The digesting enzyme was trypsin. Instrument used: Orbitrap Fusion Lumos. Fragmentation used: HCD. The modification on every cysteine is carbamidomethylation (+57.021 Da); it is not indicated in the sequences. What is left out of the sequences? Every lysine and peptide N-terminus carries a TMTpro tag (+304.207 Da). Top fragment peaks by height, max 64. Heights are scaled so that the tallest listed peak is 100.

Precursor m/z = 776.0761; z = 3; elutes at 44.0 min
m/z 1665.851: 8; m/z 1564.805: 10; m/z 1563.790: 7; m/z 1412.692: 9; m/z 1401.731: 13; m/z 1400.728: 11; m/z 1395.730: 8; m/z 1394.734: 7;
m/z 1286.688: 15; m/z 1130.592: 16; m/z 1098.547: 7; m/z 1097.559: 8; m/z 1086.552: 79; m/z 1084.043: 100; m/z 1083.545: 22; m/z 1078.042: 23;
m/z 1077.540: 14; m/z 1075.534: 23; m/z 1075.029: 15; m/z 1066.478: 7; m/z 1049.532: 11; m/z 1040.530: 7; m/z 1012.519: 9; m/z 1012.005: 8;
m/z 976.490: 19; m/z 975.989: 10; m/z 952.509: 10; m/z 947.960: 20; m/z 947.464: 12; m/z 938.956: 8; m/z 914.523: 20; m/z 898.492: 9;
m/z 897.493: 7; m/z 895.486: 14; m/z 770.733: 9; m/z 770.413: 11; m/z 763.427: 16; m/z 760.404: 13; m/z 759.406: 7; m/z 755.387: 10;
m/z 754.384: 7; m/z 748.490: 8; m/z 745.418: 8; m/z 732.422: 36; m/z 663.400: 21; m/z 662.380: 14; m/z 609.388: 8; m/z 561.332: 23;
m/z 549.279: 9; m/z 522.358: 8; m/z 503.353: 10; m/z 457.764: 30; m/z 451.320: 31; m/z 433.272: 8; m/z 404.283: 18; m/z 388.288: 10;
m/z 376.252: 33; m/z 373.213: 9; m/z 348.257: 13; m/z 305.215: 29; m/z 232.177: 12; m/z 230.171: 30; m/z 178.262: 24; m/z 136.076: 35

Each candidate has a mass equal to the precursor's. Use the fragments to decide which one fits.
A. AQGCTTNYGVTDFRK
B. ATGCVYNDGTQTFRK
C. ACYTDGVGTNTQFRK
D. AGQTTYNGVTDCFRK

It's D: AGQTTYNGVTDCFRK. b and y ions with a match: 4 for A, 3 for B, 3 for C and 16 for D.

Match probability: 99%
Fragment ions: 136.08 imm Y, 305.22 intact tag, 348.26 a1+, 376.25 b1+, 433.27 b2+, 451.32 y1+, 457.76 y4++, 561.33 b3+, 662.38 b4+, 745.42 b5-H2O+, 763.43 b5+, 897.49 y4-NH3+, 914.52 y4+, 938.96 y13-NH3++, 975.99 y14++, 976.49 y14++ isotope, 1012.52 y5-NH3+, 1040.53 b7+, 1097.56 b8+, 1130.59 y6+, 1286.69 y8+, 1400.73 y9+, 1401.73 y9+ isotope, 1412.69 b11+, 1563.79 y10+, 1564.81 y10+ isotope